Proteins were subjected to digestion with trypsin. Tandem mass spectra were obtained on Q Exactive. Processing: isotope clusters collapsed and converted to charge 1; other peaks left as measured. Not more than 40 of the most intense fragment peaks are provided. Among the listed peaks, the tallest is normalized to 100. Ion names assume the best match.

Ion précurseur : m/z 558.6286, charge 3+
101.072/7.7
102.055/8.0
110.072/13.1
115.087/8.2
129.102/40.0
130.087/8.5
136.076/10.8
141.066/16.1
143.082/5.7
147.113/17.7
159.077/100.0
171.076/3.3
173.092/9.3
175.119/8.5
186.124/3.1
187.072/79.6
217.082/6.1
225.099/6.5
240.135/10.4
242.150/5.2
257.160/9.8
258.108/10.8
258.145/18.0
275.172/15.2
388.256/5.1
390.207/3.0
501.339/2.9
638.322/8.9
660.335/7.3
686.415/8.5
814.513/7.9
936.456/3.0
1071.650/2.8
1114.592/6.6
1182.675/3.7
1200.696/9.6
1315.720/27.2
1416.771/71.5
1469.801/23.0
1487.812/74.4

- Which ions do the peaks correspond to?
  147.11,y1 +K
275.17,y2 +Q
388.26,y3 +I
501.34,y4 +L
686.42,y6 +NA
814.51,y7 +K
1071.65,y9 +EK
1200.70,y10 +E
1315.72,y11 +D
1416.77,y12 +T
1487.81,y13 +A
187.07,b2 +DA
258.11,b3 +A
129.10,y1-H2O
130.09,y1-NH3
257.16,y2-H2O
258.15,y2-NH3
1182.68,y10-H2O
1469.80,y13-H2O
159.08,a2
115.09,int(AA-CO)
143.08,int(AA)
173.09,int(AT)
217.08,int(TD)
242.15,int(IQ)
101.07,Imm-Q
102.06,Imm-E

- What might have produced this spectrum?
  DAATDEEKKNALIQK, 0.99

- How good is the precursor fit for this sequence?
  Calc. m/z 558.6283, error +0.5 ppm.

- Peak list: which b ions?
  b2 and b3.